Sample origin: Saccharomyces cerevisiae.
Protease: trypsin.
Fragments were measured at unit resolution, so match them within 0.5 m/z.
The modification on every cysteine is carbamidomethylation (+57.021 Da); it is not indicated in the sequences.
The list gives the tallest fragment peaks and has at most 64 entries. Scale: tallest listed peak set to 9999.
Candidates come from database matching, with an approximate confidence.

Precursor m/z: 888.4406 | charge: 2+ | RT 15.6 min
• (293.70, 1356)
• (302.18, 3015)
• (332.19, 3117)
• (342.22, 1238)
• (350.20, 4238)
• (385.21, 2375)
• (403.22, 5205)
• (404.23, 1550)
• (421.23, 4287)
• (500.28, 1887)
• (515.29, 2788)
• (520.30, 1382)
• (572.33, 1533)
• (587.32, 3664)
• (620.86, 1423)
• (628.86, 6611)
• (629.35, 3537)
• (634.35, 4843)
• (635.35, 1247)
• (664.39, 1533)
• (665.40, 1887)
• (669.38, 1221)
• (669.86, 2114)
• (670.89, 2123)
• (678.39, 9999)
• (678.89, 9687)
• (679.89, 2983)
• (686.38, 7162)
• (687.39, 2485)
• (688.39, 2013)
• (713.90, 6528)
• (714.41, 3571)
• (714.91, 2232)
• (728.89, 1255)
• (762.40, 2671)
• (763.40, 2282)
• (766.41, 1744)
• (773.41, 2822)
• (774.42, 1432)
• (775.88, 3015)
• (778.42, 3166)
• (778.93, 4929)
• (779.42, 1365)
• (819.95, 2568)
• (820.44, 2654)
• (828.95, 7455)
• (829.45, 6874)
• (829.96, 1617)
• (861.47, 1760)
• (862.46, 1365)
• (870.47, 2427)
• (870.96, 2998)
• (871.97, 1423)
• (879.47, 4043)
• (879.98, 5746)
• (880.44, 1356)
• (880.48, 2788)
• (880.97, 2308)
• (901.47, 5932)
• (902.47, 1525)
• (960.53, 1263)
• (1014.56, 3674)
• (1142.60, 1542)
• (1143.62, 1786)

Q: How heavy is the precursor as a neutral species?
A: Using (m/z − 1.00728) × 2, the mass is 1774.867 Da.

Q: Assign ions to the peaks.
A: y3 +ETT (350.20) | y4 +A (421.23) | y5 +V (520.30) | y6 +N (634.35) | y7 +Q (762.40) | b3 +DRI (385.21) | b4 +D (500.28) | b5 +S (587.32) | b6 +V (686.38) | b7 +S (773.41) | b8 +Q (901.47) | b9 +L (1014.56) | b10 +Q (1142.60) | b11(2+) +N (628.86) | b12(2+) +V (678.39) | b13(2+) +A (713.90) | b14(2+) +E (778.42) | b15(2+) +T (828.95) | b6-17 (669.38) | precursor-18(2+) (879.47) | y6 iso1 (635.35) | b6 iso1 (687.39) | b7 iso1 (774.42) | b8 iso1 (902.47)

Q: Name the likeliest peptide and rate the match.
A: DRIDSVSQLQNVAETT - confident

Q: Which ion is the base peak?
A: The peak at m/z 678.39 is the ion b12(2+), which here means the first 12 residues (DRIDSVSQLQNV), charge 2+.

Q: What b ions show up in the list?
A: b3, b4, b5, b6, b7, b8, b9, b10, b11, b12, b13, b14 and b15.

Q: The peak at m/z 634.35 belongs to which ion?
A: What appears at m/z 634.35 is y6, namely the last 6 residues (NVAETT), charge 1+.